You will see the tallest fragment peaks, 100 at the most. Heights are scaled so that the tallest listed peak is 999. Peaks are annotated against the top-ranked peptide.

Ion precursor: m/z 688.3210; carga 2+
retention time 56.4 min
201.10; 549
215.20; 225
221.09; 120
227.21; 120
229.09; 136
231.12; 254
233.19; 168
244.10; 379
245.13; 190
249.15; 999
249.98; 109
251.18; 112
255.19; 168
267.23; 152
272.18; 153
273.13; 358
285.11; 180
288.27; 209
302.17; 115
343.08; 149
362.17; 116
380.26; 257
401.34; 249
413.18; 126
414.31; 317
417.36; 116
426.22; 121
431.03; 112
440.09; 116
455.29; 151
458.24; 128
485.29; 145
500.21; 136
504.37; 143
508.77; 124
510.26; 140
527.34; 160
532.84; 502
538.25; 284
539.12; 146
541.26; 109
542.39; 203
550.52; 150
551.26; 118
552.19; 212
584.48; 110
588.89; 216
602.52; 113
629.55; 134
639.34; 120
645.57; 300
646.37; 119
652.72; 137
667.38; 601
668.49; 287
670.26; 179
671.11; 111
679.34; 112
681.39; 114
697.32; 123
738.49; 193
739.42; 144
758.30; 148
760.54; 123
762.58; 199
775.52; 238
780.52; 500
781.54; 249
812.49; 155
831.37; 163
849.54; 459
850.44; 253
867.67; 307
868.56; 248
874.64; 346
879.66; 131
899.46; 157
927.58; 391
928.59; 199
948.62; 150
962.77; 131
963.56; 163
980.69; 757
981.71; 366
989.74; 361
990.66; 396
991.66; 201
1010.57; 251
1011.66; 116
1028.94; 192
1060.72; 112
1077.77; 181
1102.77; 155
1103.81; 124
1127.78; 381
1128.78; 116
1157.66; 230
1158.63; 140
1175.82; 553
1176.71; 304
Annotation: 249.15 y2 | 980.69 b9 | 1175.82 y10 | 201.10 b2 | 849.54 b8-H2O | 1127.78 b10 | 981.71 b9 13C | 867.67 b8 | 1176.71 y10 13C | 850.44 b8-H2O 13C | 775.52 y6 | 288.27 a3 | 738.49 b7 | 1128.78 b10 13C | 1060.72 y9
Putative peptide: TVDDGIHELFTE, confident
Formula: C60H90N14O23
Mass error: -2.1 ppm
Share of listed intensity explained: 26%
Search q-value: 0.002

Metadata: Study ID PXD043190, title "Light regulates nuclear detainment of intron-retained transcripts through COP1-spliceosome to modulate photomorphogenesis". The biological source of the sample is Arabidopsis thaliana. Recorded for this sample: genotype: DCS4 overexpression (Flag tag); treatment: immunoprecipitation bait DCS4 (Flag tag). enzyme=trypsin. Recorded with HCD fragmentation (instrument: Orbitrap Fusion). Fragment tolerance: 0.5 m/z.